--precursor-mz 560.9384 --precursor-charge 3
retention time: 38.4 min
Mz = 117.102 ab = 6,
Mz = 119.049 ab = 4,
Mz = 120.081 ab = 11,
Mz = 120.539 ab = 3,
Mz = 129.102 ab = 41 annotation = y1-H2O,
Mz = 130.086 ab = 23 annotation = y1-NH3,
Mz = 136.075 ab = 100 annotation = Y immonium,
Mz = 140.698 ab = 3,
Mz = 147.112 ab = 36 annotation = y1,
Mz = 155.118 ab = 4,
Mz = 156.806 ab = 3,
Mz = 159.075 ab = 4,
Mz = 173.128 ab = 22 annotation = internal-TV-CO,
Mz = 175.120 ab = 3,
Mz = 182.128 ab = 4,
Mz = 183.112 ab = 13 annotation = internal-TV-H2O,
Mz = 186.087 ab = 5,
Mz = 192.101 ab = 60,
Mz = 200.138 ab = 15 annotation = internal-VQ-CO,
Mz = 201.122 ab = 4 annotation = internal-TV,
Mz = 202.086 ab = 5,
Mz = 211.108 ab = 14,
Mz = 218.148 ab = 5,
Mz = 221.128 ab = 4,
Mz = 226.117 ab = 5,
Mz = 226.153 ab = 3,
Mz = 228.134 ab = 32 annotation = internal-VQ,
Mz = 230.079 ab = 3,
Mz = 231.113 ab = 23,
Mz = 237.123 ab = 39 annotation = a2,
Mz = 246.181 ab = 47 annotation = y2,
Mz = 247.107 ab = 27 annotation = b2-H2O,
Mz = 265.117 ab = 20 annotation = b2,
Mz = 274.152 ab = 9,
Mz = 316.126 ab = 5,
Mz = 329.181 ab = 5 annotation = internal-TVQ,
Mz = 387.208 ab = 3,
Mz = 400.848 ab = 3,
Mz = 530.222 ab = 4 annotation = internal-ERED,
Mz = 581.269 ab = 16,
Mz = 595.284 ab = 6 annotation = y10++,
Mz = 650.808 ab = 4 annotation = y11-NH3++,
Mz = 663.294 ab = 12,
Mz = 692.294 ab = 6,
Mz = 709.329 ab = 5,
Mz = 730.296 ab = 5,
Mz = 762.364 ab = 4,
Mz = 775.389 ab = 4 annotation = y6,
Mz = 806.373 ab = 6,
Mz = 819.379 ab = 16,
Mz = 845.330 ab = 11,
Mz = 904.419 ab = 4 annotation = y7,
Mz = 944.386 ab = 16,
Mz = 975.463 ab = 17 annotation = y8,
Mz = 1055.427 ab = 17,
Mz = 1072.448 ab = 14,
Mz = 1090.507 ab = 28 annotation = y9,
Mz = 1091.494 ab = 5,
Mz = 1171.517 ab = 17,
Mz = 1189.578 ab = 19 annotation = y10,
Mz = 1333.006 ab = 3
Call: YTVQVDAEEREDVK
ID confidence: near certain
Mods: none; Formula: C71H113N19O28; Calculated monoisotopic mass: 1679.8002 Da; Bond coverage: 8 of 13; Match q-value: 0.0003; Protein: ATP synthase subunit d, mitochondrial (ATP5PD, A0ABI8AKQ6); Location: 86-99; Measured neutral mass: 1679.793 Da; Residues whose order the peaks leave open: Y1-T2, V3-Q4, E9-D12

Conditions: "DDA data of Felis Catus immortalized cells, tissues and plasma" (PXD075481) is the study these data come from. The sample was taken from Felis catus. Conditions of this sample: material: brain tissue; health: healthy. Proteolysis: trypsin. The peptide ions were fragmented by HCD; the mass spectrometer was Q Exactive HF.